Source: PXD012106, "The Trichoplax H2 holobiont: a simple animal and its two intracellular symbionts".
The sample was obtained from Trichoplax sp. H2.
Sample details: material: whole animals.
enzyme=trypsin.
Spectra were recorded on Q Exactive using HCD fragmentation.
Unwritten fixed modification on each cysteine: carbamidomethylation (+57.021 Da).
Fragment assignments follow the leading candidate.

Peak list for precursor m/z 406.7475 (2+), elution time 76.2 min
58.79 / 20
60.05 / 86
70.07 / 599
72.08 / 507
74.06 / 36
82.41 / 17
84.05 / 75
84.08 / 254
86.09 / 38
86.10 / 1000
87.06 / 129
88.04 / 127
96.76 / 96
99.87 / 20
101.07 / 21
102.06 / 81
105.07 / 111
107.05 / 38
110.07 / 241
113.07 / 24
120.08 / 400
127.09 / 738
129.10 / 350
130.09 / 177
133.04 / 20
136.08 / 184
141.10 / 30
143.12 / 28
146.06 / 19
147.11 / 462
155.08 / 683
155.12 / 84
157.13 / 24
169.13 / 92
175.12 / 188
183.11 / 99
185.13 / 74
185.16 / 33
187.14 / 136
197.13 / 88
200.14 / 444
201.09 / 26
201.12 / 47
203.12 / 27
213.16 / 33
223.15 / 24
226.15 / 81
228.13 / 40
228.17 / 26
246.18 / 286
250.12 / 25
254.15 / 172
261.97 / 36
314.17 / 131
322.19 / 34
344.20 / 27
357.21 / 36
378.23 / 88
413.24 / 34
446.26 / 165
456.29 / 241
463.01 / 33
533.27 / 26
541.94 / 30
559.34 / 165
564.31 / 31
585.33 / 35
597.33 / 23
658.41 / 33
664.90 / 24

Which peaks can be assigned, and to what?
147.11 is y(1) | 246.18 is y(2) | 446.26 is y(4) | 559.34 is y(5) | 658.41 is y(6) | 378.23 is y(7)(2+) | 155.08 is b(2) | 254.15 is b(3) | 129.10 is y(1)-18 | 130.09 is y(1)-17 | 228.17 is y(2)-18 | 357.21 is y(3)-18 | 127.09 is a(2) | 226.15 is a(3) | 157.13 is internal IA-28 | 169.13 is internal PV-28 | 185.13 is internal IA | 185.16 is internal VI-28 | 197.13 is internal PV | 201.09 is internal AE | 213.16 is internal VI | 314.17 is internal IAE | 413.24 is internal VIAE | 70.07 is immonium P | 72.08 is immonium V | 84.05 is immonium E-18 | 84.08 is immonium K-17 | 86.10 is immonium L/I | 102.06 is immonium E

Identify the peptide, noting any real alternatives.
GPVIAEVK (confidence 0.99)